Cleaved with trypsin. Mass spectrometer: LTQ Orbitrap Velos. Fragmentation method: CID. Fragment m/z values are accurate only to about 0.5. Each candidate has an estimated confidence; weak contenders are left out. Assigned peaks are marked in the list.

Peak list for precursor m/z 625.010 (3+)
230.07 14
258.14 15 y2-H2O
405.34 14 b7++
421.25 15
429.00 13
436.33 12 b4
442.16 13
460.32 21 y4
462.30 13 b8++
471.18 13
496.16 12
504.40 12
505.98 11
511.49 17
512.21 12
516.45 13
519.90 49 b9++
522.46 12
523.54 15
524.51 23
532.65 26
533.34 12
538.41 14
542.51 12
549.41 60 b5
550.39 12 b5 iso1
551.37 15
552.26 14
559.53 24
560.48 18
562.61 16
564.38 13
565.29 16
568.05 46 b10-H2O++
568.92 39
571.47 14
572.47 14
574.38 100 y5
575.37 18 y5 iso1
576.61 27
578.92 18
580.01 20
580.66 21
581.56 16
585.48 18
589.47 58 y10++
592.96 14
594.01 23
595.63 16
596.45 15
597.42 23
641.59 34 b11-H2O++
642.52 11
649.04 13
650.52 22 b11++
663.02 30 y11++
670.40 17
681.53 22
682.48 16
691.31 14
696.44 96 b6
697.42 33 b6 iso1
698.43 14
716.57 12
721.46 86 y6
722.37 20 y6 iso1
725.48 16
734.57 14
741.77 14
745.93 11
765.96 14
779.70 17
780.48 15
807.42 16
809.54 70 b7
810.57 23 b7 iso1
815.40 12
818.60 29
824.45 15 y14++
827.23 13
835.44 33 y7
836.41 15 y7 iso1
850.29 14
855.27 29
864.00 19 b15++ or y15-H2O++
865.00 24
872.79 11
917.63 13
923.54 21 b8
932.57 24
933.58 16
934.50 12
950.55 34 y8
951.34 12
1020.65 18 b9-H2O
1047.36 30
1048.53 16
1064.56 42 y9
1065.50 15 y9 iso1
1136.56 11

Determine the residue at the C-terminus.
It is lysine (K).

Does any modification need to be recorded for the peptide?
Negative.

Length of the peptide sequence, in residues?
16 residues long.

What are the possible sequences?
  KPPLLFLNDNFNALEK	secure, 99%

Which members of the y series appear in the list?
y4, y5, y6, y7, y8, y9, y10, y11 and y14.

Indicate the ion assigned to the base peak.
Peak m/z 574.38 -> y5: the last 5 residues (NALEK), charge 1+.

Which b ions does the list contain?
b4, b5, b6, b7, b8, b9 and b11.

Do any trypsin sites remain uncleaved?
None present.